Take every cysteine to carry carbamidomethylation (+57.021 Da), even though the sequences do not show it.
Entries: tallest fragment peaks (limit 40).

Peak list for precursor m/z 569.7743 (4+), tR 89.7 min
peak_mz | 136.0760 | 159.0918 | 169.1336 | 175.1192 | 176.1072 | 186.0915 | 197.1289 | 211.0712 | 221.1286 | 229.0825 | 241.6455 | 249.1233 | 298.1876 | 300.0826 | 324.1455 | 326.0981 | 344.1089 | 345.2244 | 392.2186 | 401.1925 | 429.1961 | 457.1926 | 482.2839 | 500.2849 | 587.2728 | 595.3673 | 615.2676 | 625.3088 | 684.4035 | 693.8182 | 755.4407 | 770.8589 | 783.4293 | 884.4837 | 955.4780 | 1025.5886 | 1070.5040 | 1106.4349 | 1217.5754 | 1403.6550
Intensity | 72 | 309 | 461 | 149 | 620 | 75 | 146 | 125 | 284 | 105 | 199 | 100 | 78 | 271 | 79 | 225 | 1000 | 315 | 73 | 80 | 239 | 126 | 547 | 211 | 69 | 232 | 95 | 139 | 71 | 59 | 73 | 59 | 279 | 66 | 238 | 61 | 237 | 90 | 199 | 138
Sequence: FTPVAGYHWFDGDGMIHGLR
ID confidence: high
Formula: C106H146N28O27S; Error: +2.1 ppm; Share of listed intensity explained: 55%; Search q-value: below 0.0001; From protein: carotenoid 9,10-dioxygenase (KK1_022683, A0A151TPR4); Protein positions: 90-109; Neutral mass: 2275.068 Da
What each peak is:
175.1192: y(1)
345.2244: y(3)
482.2839: y(4)
241.6455: y(4) 2+
595.3673: y(5)
298.1876: y(5) 2+
783.4293: y(7)
392.2186: y(7) 2+
955.4780: y(9)
1070.5040: y(10)
1217.5754: y(11)
1403.6550: y(12)
770.8589: y(13) 2+
249.1233: b(2)
693.8182: y(12)-NH3 2+
221.1286: a(2)
169.1336: int. PV-CO
197.1289: int. PV
324.1455: int. HW
625.3088: int. PVAGYH
136.0760: immonium Y
159.0918: immonium W
Another precursor seems to contribute: VIKEELLEAIAPLDR, 3+, precursor 570.33. Ions: y(4) 500.2849, y(6) 684.4035, y(7) 755.4407, y(8) 884.4837, b(9) 1025.5886

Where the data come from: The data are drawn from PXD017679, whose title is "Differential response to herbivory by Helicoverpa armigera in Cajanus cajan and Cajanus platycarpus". The sample is from Cajanus cajan. Recorded for this sample: material: leaf. Digestion enzyme: trypsin. Spectrometer: Q Exactive HF.